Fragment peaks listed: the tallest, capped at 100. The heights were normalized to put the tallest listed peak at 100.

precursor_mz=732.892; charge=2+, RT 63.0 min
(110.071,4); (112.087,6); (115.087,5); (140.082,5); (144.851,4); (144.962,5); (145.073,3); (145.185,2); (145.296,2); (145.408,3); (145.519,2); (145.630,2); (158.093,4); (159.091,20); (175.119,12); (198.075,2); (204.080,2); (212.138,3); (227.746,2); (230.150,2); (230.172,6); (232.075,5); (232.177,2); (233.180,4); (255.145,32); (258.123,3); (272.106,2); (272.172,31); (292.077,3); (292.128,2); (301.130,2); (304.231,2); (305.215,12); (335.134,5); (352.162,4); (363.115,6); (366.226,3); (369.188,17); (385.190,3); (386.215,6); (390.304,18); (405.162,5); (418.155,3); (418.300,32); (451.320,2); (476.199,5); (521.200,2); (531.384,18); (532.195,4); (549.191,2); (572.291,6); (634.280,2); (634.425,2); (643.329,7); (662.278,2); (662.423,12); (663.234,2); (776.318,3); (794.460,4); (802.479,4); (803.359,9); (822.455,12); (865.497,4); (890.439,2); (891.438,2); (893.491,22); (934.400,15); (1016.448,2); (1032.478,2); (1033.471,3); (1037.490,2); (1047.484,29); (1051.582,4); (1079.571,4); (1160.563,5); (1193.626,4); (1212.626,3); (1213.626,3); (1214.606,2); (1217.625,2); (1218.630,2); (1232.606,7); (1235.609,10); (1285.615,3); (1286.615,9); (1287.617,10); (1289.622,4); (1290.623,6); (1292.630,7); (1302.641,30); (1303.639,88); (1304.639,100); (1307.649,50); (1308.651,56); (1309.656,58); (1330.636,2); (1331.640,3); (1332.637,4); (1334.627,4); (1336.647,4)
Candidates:
* (tmtpro)-IIMC(cam)AWNPR (0.99)
Formula: C59[13C]7H106N16[15N]2O15S2
Monoisotopic mass: 1463.7702 Da
Cleavages seen: 8 of 8
From protein: Thymidylate synthase (TYMS, P04818)
Species: Homo sapiens
Stretches of unproven order: none
Marked peaks:
* 175.119 = y1 +R
* 272.172 = y2 +P
* 386.215 = y3 +N
* 572.291 = y4 +W
* 643.329 = y5 +A
* 803.359 = y6 +C(cam)
* 934.400 = y7 +M
* 1047.484 = y8 +I
* 418.300 = b1 +(tmtpro)-I
* 531.384 = b2 +I
* 662.423 = b3 +M
* 822.455 = b4 +C(cam)
* 893.491 = b5 +A
* 1079.571 = b6 +W
* 1193.626 = b7 +N
* 158.093 = y1-NH3
* 255.145 = y2-NH3
* 369.188 = y3-NH3
* 390.304 = a1
* 634.425 = a3
* 794.460 = a4
* 865.497 = a5
* 1051.582 = a6
* 363.115 = int MC(cam)A
* 405.162 = int IMC(cam)
* 418.155 = int C(cam)AW
* 476.199 = int IMC(cam)A
* 532.195 = int C(cam)AWN
* 549.191 = int MC(cam)AW
* 112.087 = imm. R-NH3
* 159.091 = imm. W
* 305.215 = intact tag

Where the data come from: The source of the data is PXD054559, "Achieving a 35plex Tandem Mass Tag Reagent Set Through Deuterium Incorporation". Organism of origin: Homo sapiens. The digestion used trypsin. The technique used to fragment the peptides was HCD.